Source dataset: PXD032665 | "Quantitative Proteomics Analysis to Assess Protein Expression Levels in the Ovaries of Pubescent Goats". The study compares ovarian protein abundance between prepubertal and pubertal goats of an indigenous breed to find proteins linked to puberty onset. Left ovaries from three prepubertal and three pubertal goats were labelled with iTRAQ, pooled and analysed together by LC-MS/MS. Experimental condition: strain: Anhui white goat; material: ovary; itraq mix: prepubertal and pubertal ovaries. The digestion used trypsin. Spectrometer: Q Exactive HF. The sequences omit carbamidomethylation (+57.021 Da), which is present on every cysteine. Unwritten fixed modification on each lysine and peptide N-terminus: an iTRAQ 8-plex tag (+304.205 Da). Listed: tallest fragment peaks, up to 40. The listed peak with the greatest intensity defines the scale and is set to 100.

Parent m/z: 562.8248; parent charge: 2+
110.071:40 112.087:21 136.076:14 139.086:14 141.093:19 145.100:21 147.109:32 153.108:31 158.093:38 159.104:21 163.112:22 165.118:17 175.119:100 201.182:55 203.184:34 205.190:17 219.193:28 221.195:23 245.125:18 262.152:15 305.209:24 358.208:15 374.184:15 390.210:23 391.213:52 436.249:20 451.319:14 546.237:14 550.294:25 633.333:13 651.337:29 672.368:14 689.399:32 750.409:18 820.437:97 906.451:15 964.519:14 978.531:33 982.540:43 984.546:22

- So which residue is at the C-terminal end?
  Arginine [R].

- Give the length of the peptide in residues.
  7 residues long.

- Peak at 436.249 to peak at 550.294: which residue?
  The residue matching the gap of 114.045 is asparagine (N), residue mass 114.043.

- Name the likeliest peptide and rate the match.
  * MNTVLSR: almost certain

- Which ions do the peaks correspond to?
  112.087,Imm-R-NH3
158.093,y(1)-NH3
175.119,y(1)
245.125,y(2)-NH3
262.152,y(2)
358.208,y(3)-NH3
436.249,b(1)
550.294,b(2)
633.333,b(3)-H2O
651.337,b(3)
672.368,y(6)-NH3
689.399,y(6)
750.409,b(4)

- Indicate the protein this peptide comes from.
  Signal peptidase complex subunit 3 (A0A8C2R389), residues 116 to 122 (other genes whose proteins hold it: 1).

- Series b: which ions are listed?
  b1, b2, b3 and b4.

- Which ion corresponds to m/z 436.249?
  It is b(1) at m/z 436.249: the first residue (M), charge 1+.

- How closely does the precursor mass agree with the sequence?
  Using the theoretical m/z of 562.8236, one obtains an error of +2.1 ppm.